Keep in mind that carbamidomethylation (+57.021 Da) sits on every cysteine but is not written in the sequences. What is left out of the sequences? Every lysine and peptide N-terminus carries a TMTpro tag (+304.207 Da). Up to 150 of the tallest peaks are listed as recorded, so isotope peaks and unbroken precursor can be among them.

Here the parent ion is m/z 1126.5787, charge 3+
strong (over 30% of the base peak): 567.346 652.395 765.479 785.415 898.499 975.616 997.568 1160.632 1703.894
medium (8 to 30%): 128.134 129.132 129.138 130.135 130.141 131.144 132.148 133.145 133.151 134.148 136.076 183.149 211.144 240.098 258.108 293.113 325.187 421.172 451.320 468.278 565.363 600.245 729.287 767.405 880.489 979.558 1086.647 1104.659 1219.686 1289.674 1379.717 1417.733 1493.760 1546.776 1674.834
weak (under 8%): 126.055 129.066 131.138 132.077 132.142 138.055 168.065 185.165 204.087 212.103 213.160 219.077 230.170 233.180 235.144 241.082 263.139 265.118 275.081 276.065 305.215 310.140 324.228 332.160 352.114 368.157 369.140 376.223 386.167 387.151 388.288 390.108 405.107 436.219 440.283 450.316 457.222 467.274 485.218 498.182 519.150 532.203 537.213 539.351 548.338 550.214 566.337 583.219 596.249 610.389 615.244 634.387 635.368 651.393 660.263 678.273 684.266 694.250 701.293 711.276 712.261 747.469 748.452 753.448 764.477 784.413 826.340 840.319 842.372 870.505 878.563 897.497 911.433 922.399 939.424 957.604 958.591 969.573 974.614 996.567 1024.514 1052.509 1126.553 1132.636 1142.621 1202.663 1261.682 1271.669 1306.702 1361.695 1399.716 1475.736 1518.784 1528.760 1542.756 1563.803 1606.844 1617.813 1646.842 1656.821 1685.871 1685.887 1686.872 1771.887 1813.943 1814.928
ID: YVW[Dioxidation]LVYEQEQPLNCDEPILSNK
Confidence: 90%
Modifications: dioxidation on W3
Molecular formula: C140[13C]14H235N31[15N]4O47S
Calculated monoisotopic mass: 3376.7146 Da
Intensity explained: 90%
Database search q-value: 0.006
Protein match: Phosphatidylethanolamine-binding protein 1 (Pebp1, P31044)
Organism: Rattus norvegicus
What each peak is: 128.134: tag reporter | 129.132: tag reporter | 129.138: tag reporter | 130.135: tag reporter | 130.141: tag reporter | 131.138: tag reporter | 131.144: tag reporter | 132.142: tag reporter | 132.148: tag reporter | 133.145: tag reporter | 133.151: tag reporter | 134.148: tag reporter | 136.076: Imm-Y | 183.149: int. PL-CO | 185.165: int. LV-CO | 211.144: int. PL | 213.160: int. LV | 235.144: int. VY-CO | 240.098: int. EQ-H2O | 258.108: int. EQ | 263.139: int. VY | 265.118: int. YE-CO | 275.081: int. NC | 276.065: int. CD | 293.113: int. YE | 305.215: intact tag | 324.228: int. PIL | 325.187: int. PLN | 332.160: int. W[Dioxidation]L | 368.157: int. QEQ-H2O | 369.140: int. EQE-H2O | 376.223: int. LVY | 386.167: int. QEQ | 387.151: int. EQE | 390.108: int. NCD | 405.107: int. CDE | 421.172: int. YEQ | 440.283: a1 | 451.320: y1 | 468.278: b1 | 485.218: int. PLNC | 519.150: int. NCDE | 539.351: a2 | 548.338: y2-NH3 | 550.214: int. YEQE | 565.363: y2 | 567.346: b2 | 600.245: int. PLNCD | 634.387: y3-H2O | 635.368: y3-NH3 | 652.395: y3 | 729.287: int. PLNCDE | 747.469: y4-H2O | 748.452: y4-NH3 | 765.479: y4 | 767.405: b3-H2O | 785.415: b3 | 870.505: a4 | 878.563: y5 | 880.489: b4-H2O | 898.499: b4 | 957.604: y6-H2O | 958.591: y6-NH3 | 969.573: a5 | 975.616: y6 | 979.558: b5-H2O | 997.568: b5 | 1086.647: y7-H2O | 1104.659: y7 | 1132.636: a6 | 1142.621: b6-H2O | 1160.632: b6 | 1202.663: y8-NH3 | 1219.686: y8 | 1261.682: a7 | 1271.669: b7-H2O | 1289.674: b7 | 1361.695: y9-H2O | 1379.717: y9 | 1399.716: b8-H2O | 1417.733: b8 | 1475.736: y10-H2O | 1493.760: y10 | 1518.784: a9 | 1528.760: b9-H2O | 1546.776: b9 | 1606.844: y11 | 1646.842: a10 | 1656.821: b10-H2O | 1674.834: b10 | 1685.871: y12-H2O | 1686.872: y12-H2O 13C | 1703.894: y12 | 1771.887: b11 | 1813.943: y13-H2O

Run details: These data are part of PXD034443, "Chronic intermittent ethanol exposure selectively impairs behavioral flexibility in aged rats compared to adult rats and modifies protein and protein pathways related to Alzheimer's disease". Derived from Rattus norvegicus. Protease used: trypsin. Data were collected on Q Exactive HF.